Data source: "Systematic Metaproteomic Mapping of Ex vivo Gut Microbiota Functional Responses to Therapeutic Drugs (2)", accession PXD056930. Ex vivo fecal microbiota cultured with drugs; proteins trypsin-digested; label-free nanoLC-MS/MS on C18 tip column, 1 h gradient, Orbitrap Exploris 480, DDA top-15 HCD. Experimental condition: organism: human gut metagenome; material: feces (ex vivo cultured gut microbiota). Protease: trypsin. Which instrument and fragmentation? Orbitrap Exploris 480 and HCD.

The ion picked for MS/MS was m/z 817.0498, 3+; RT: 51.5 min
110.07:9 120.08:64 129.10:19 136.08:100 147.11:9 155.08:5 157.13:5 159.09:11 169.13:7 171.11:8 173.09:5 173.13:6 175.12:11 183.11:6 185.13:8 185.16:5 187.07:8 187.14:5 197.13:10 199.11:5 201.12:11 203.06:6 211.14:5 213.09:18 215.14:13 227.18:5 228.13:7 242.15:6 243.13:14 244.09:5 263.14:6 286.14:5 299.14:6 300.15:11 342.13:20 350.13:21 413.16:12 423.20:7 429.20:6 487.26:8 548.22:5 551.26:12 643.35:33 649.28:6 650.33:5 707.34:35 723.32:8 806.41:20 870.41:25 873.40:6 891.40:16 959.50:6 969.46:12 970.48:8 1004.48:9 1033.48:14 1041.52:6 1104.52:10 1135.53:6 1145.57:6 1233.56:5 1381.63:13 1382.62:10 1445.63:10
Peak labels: 175.12 = y1, 423.20 = y3, 551.26 = y4, 650.33 = y5, 707.34 = y6, 870.41 = y7, 1033.48 = y8, 1104.52 = y9, 1233.56 = y10, 1445.63 = y12, 723.32 = y12++, 203.06 = b2, 350.13 = b3, 649.28 = b6, 891.40 = b8, 1004.48 = b9, 487.26 = y4-CH4SO, 643.35 = y6-CH4SO, 806.41 = y7-CH4SO, 1381.63 = y12-CH4SO, 873.40 = b8-H2O, 171.11 = int LG, 187.07 = int GE, 211.14 = int IP, 213.09 = int PD, 215.14 = int EL-CO, 228.13 = int VQ, 243.13 = int EL, 300.15 = int LGE, 342.13 = int PDE, 413.16 = int PDEA, 429.20 = int GELE, 120.08 = Imm-F, 136.08 = Imm-Y
Leading candidate: SDFLGELEIPDEAYYGVQTM(+15.99)R (confidence 99%)
Molecular formula: C108H161N25O38S | Precursor mass error: +4.9 ppm | Observed mass: 2448.128 Da | Residues whose order the peaks leave open: S1-D2, L4-E6, L7-E8, P10-D11, T19-M20